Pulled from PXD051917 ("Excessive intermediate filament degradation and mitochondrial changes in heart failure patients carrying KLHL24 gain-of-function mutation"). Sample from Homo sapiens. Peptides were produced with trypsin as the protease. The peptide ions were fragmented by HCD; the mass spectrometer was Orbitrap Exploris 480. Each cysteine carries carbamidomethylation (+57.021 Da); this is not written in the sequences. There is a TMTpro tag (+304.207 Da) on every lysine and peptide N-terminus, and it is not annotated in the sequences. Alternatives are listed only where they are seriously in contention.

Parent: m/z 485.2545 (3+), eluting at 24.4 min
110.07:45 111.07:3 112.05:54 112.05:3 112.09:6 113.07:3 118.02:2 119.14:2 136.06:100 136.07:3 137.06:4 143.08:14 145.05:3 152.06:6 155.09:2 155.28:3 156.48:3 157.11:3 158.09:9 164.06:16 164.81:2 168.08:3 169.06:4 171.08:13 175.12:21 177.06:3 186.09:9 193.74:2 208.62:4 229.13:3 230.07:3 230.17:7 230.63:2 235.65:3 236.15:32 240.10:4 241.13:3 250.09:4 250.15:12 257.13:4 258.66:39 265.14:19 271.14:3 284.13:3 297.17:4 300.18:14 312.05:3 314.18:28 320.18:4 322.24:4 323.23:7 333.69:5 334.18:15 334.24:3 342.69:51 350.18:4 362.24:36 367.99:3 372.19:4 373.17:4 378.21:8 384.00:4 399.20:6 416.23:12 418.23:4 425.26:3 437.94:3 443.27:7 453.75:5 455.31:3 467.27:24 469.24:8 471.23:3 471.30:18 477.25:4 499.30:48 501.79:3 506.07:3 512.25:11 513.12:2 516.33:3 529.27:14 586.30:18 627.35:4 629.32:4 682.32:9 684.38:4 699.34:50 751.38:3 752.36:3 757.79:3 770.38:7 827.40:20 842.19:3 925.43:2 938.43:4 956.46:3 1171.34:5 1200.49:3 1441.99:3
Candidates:
1) GHQGAP(+15.99)GP(+15.99)P(+15.99)GAR	favoured, 75%
Assignments:
110.07,imm(H)
112.09,imm(R-NH3)
143.08,int(P(+15.99)G-CO)
157.11,y1-H2O
158.09,y1-NH3
171.08,int(P(+15.99)G)
175.12,y1
186.09,int(QG)
208.62,y4²⁺
229.13,y2-NH3
250.15,b2²⁺
257.13,int(QGA)
265.14,y5²⁺
284.13,int(P(+15.99)GP(+15.99))
314.18,b3²⁺
333.69,b4-H2O²⁺
334.18,b4-NH3²⁺
334.24,a1
342.69,b4²⁺
350.18,y7²⁺
362.24,b1
378.21,b5²⁺
399.20,y4-NH3
416.23,y4
471.30,a2
499.30,b2
512.25,y5-NH3
529.27,y5
586.30,y6
627.35,b3
682.32,y7-NH3
684.38,b4
699.34,y7
770.38,y8
827.40,y9
938.43,y10-NH3